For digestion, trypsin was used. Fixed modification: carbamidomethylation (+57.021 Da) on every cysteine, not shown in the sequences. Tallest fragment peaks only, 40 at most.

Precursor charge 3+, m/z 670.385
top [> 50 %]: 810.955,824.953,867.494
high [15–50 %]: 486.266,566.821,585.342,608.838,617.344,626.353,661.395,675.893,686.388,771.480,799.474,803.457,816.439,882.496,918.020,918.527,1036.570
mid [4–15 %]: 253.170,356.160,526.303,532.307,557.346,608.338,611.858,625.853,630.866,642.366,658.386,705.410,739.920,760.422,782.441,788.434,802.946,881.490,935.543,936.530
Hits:
1. IRESVTIHRGTVQGGGLTK	confident, 99%
Mods: none; Molecular formula: C85H149N29O27; Calculated monoisotopic mass: 2008.1178 Da; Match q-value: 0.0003; Measured neutral mass: 2008.133 Da; Residues the ladder does not order: I1-S4, R9-T11, V12-Q13, T18-K19
Ions assigned:
ion	m/z
b2-17	253.17
b4	486.27
y6	532.31
a5	557.35
b10-17^2+	566.82
b5	585.34
b11-17^2+	617.34
b11^2+	625.85
b11^2+ isotope	626.35
y7-18	642.37
a6	658.39
b6	686.39
a7	771.48
b7-17	782.44
b7	799.47
b16-17^2+	816.44
b16^2+	824.95
b17^2+	881.49
b8-18	918.53
b8	936.53